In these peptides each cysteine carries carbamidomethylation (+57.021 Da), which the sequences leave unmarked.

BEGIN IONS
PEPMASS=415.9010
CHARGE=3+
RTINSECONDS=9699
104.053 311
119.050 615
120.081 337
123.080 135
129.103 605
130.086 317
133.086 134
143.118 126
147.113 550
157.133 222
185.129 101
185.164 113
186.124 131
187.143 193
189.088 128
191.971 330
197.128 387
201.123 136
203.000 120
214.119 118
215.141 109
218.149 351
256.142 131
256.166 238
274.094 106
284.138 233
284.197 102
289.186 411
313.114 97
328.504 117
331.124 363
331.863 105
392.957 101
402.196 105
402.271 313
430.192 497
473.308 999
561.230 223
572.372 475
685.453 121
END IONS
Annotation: 473.308 -> y5, 129.103 -> y1-H2O, 147.113 -> y1, 430.192 -> b4, 572.372 -> y6, 289.186 -> y3, 331.124 -> b3, 218.149 -> y2, 130.086 -> y1-NH3, 402.271 -> y4, 104.053 -> immonium M, 256.166 -> internal ALA, 561.230 -> b5, 157.133 -> internal AL-CO, 201.123 -> y2-NH3, 186.124 -> internal NV-CO, 189.088 -> a2, 685.453 -> y7, 214.119 -> internal NV, 402.196 -> a4, 284.197 -> internal LVA, 185.129 -> internal AL, 313.114 -> b3-H2O
Best hit: DTNVMLVALAAK (99%)
Mods: none
Calculated mass: 1244.6799 Da
Share of listed intensity explained: 67%
Bonds covered: 9 of 11
Protein: Cytoskeleton-associated protein 5 (CKAP5, Q14008)
Residues: 331-342
Observed mass: 1244.681 Da
Order not fixed by the main ion series: D1-N3

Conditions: Origin (species): Homo sapiens. Experimental condition: material: colorectal tissue, microdissected cells (FFPE); clinical group: adenoma. For digestion, trypsin was used. Fragmented by HCD.